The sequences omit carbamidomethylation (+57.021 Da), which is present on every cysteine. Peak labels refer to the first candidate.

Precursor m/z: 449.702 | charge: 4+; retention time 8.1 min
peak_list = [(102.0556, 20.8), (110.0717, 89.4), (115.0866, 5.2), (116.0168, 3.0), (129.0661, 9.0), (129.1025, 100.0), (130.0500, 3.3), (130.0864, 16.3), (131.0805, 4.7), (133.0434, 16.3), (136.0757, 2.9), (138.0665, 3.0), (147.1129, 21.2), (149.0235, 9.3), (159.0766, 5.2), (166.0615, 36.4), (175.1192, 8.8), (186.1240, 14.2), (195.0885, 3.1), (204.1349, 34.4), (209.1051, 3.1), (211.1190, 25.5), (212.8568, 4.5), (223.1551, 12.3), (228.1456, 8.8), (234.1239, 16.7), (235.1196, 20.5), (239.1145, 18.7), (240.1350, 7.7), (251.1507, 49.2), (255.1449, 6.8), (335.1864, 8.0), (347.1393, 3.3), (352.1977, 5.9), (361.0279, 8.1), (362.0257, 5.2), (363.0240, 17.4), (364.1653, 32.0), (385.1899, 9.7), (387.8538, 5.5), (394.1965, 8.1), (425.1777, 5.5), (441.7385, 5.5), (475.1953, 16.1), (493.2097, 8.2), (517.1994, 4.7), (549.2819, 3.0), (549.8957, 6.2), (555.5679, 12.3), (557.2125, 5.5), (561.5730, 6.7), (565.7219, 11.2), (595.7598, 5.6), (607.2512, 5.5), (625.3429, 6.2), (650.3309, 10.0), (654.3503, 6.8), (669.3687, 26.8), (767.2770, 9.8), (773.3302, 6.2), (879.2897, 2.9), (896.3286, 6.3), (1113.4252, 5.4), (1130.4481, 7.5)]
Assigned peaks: 147.11 (y1 +K) | 204.13 (y2 +G) | 364.17 (y3 +C) | 493.21 (y4 +E) | 607.25 (y5 +N) | 767.28 (y6 +C) | 896.33 (y7 +E) | 517.20 (y8^2 +H) | 1130.45 (y9 +P) | 565.72 (y9^2) | 773.33 (y13^2) | 561.57 (y14^3 +H) | 251.15 (b2 +IH) | 352.20 (b3 +T) | 255.14 (b7^3) | 129.10 (y1-H2O) | 130.09 (y1-NH3) | 186.12 (y2-H2O) | 347.14 (y3-NH3) | 475.20 (y4-H2O) | 879.29 (y7-NH3) | 1113.43 (y9-NH3) | 557.21 (y9-NH3^2) | 441.74 (b8-H2O^2) | 223.16 (a2) | 131.08 (internal TG-CO) | 159.08 (internal TG) | 211.12 (internal HT-CO) | 235.12 (internal PH) | 239.11 (internal HT) | 425.18 (internal HTGE) | 102.06 (imm. E) | 110.07 (imm. H) | 133.04 (imm. C(cam))
Call: IHTGEKPHECNECGK
Confidence: high, 99%
PTMs: only the fixed ones
Explained intensity: 70%
Backbone bonds with an ion: 12 of 14
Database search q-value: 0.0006

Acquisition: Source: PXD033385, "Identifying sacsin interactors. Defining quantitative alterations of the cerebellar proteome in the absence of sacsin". Species in the dataset: Homo sapiens and Mus musculus. Sample details: strain: SH-SY5Y; material: SH-SY5Y cells differentiated into neurons; genotype: SACS knockout; treatment: anti-sacsin immunoprecipitation; extract: sacsin immunoprecipitation eluate; method: Q Exactive HF. Digested with trypsin. Fragmentation used: HCD.